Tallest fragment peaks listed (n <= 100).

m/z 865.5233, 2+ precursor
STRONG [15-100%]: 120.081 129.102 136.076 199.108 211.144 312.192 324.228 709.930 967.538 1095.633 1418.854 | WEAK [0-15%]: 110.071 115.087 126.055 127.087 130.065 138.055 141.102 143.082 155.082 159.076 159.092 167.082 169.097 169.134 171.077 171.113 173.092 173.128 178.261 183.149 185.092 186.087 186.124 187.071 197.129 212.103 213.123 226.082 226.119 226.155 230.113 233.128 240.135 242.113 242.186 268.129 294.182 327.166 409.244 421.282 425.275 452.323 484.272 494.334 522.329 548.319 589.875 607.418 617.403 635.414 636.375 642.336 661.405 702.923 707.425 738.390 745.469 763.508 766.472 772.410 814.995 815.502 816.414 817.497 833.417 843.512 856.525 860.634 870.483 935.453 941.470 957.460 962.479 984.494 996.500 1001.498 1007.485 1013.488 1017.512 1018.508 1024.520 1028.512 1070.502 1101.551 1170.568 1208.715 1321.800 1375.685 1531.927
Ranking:
1. TPLPLIKPYAGPRLPP, probability 99%
Modifications: none
Elemental formula: C84H136N20O19
Monoisotopic mass: 1729.0291 Da
Intensity explained: 70%
Bonds covered: 11 of 15
Protein match: Transcription initiation factor TFIID subunit 9B (TAF9B, Q9HBM6)
Position in protein: 102-117
Protein's organism: Homo sapiens
Fragment assignments:
- 967.538: y9
- 709.930: y13^2+
- 1418.854: y13
- 1095.633: y10
- 211.144: internal PL
- 136.076: imm(Y)
- 324.228: internal LPL
- 199.108: b2
- 312.192: b3
- 1208.715: y11
- 522.329: b5
- 183.149: internal PL-CO
- 171.113: a2
- 635.414: b6
- 452.323: internal PLIK
- 213.123: y2
- 242.186: internal IK
- 294.182: b3-H2O
- 1321.800: y12
- 607.418: a6
- 155.082: internal GP
- 766.472: y14^2+
- 409.244: b4
- 856.525: precursor-H2O^2+
- 815.502: y15^2+ iso1
- 870.483: y8
- 1531.927: y14
- 548.319: y10^2+
- 494.334: a5
- 814.995: y15^2+
- 127.087: internal GP-CO
- 763.508: b7
- 421.282: internal PLPL
- 617.403: b6-H2O
- 226.119: internal AGP
- 707.425: y7
- 702.923: b13^2+
- 642.336: internal PYAGPR
- 484.272: y9^2+
- 661.405: y12^2+
- 226.155: internal KP

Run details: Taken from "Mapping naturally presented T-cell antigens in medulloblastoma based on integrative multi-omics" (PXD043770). The specimen is from Homo sapiens. Recorded for this sample: material: brain tumor tissue; clinical group: medulloblastoma; extract: HLA class II immunoprecipitation (Tü39 and L243). Undigested sample; no protease applied. Fragment spectra were generated by HCD and measured on Orbitrap Fusion Lumos.